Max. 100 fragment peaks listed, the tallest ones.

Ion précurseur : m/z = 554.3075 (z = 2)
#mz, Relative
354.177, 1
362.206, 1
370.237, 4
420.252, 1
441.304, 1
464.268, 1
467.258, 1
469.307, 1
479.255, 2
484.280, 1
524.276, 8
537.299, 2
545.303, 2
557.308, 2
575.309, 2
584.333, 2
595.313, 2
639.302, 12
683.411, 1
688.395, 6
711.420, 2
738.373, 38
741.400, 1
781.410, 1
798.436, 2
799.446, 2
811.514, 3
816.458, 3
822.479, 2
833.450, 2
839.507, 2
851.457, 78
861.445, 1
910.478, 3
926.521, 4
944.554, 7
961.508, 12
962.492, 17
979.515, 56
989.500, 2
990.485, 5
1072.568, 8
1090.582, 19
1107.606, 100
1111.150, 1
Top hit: KQIVDRVSY, probability 0.99
Chemical formula: C49H82N14O15 | Calculated mass: 1106.6084 Da | Neutral mass: 1106.600 Da | Stretches of unproven order: R6-V7
Peak assignments: 524.276 is y4, 639.302 is y5, 738.373 is y6, 851.457 is y7, 979.515 is y8, 370.237 is b3, 469.307 is b4, 584.333 is b5, 839.507 is b7, 420.252 is b7 2+, 926.521 is b8, 833.450 is y7-H2O, 961.508 is y8-H2O, 962.492 is y8-NH3, 362.206 is b6-NH3 2+, 822.479 is b7-NH3, 811.514 is a7, 545.303 is p-H2O 2+, 1107.606 is p, 484.280 is int IVDR

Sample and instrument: Taxon: Homo sapiens. The study maps the HLA class I immunopeptidome of mesothelioma to find candidate vaccine antigens such as cancer-testis antigens, endogenous retrovirus peptides and modified peptides. This deposit holds four pleural effusion cell samples, one per patient with epithelioid mesothelioma, each analysed once; there is no control group. Pleural effusion cells lysed; HLA class I complexes immunoprecipitated with W6/32 on Protein A resin, eluted with 10% acetic acid, filtered through a 5 kDa cutoff; Evosep One Whisper 20 SPD, timsTOF Pro 2 DDA with iRT peptides. Experimental condition: material: pleural effusion cells; clinical group: epithelioid malignant pleural mesothelioma; extract: HLA class I peptides (W6/32 immunoprecipitation). Enzyme field: none; sample not digested. The instrument used was Bruker Daltonics timsTOF series.